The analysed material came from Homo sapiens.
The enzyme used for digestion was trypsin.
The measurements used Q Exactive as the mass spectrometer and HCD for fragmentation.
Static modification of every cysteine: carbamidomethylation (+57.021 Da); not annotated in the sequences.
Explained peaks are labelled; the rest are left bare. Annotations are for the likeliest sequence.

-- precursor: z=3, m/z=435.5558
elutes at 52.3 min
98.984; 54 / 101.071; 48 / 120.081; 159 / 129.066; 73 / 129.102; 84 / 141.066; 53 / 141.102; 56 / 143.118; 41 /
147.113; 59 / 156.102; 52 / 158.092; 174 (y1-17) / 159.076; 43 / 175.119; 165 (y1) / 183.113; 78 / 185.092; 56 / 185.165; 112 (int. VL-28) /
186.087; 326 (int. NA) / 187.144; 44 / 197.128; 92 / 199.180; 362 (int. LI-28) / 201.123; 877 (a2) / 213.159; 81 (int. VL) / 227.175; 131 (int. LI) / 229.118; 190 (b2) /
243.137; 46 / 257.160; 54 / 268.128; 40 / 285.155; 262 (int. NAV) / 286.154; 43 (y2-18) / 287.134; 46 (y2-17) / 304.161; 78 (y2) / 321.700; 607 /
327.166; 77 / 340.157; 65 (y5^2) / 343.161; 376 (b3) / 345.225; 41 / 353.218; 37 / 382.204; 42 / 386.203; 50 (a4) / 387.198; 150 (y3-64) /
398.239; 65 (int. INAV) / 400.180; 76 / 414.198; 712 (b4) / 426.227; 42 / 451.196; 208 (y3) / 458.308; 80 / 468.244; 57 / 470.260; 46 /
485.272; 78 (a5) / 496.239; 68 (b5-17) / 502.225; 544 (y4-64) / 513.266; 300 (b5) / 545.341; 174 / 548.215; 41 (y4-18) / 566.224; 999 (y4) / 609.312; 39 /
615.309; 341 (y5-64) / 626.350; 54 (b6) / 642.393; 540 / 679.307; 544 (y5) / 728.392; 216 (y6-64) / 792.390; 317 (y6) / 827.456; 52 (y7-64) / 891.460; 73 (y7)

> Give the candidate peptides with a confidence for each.
* DINAVLIDM[+15.9949]ER, probability 99%

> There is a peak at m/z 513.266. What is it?
It is b5 at m/z 513.266: the first 5 residues (DINAV), charge 1+.